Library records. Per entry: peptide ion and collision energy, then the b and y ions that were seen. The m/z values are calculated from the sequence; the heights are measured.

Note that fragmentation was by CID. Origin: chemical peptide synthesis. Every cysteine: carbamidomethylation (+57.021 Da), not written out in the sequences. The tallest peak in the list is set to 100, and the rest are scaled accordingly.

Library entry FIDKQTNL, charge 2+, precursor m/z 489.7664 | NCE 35
246.145 6 y2
261.160 33 b2
347.193 3 y3
376.187 7 b3
416.232 24 y7++
424.219 22 b7++
475.251 2 y4
504.282 2 b4
603.346 7 y5
632.340 5 b5
718.373 100 y6
733.388 15 b6
831.457 4 y7
847.431 12 b7

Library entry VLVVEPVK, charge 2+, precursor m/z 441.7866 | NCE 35
213.160 42 b2
312.228 10 b3
335.710 5 y6++
343.234 2 y3
392.252 3 y7++
411.297 3 b4
472.277 6 y4
540.339 1 b5
571.345 31 y5
670.413 100 y6
736.460 2 b7
783.497 4 y7

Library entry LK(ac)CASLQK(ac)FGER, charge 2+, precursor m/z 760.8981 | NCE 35
284.197 23 b2
304.162 3 y2
361.183 25 y3
422.223 1 b7++
444.228 15 b3
508.251 47 y4
515.265 9 b4
602.297 8 b5
609.321 11 b10++
619.303 7 y10++
678.357 36 y5
704.356 12 y11++
715.381 18 b6
806.416 43 y6
843.439 15 b7
919.500 21 y7
1006.532 49 y8
1013.545 28 b8
1077.569 33 y9
1160.613 25 b9
1217.635 10 b10
1237.599 100 y10
1346.677 10 b11

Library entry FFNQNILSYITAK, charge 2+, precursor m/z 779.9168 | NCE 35
295.144 9 b2
319.198 20 y3
409.187 6 b3
432.282 17 y4
511.798 1 y9++
537.246 12 b4
575.827 2 y10++
595.345 25 y5
632.848 59 y11++
651.289 9 b5
682.377 65 y6
764.373 23 b6
795.461 100 y7
877.457 13 b7
908.545 40 y8
964.489 7 b8
1022.588 63 y9
1127.552 7 b9
1150.647 25 y10
1240.636 13 b10
1264.690 37 y11
1341.684 4 b11
1411.758 2 y12
1412.721 5 b12

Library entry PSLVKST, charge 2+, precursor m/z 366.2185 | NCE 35
120.066 10 y1
185.092 51 b2
207.098 20 y2
263.173 1 b5++
274.176 1 y5++
298.176 62 b3
306.689 30 b6++
317.692 7 y6++
335.193 35 y3
397.245 43 b4
434.261 42 y4
525.340 40 b5
547.345 100 y5
612.372 10 b6
634.377 88 y6